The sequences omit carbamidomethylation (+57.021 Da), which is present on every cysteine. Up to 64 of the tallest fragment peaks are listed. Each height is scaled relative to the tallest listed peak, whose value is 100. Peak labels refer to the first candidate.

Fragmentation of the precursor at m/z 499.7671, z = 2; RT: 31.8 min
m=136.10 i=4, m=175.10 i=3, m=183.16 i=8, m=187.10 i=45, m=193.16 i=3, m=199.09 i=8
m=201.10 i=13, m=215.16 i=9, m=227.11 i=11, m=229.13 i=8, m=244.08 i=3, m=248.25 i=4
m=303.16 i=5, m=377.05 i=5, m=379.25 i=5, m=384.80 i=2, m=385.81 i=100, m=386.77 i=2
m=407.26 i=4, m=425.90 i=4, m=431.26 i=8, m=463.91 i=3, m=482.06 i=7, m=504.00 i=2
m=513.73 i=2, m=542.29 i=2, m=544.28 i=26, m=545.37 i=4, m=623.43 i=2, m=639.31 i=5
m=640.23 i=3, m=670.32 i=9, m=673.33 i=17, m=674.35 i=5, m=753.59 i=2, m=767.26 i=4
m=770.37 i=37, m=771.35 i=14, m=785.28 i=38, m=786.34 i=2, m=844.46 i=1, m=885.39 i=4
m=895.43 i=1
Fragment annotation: y(1) (175.10), a(2) (201.10), b(2) (229.13), y(2) (303.16), y(6)++ (385.81), y(3) (431.26), y(4) (544.28), y(4) isotope (545.37), y(5) (673.33), y(5) isotope (674.35), y(6) (770.37), y(6) isotope (771.35), y(7) (885.39)
Proposed peptide: LDPELQQR
Match confidence: 99%
Mods: none | Theoretical neutral mass: 997.5193 Da | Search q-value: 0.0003 | Species: Danio rerio | Neutral mass: 997.520 Da

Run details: In terms of species, the sample is from Danio rerio. The sample: material: extracellular vesicles. Digestion was done with trypsin. Mass spectrometer: LTQ Orbitrap. Fragmentation method: HCD. Expect fragment mass errors of up to 0.5 m/z.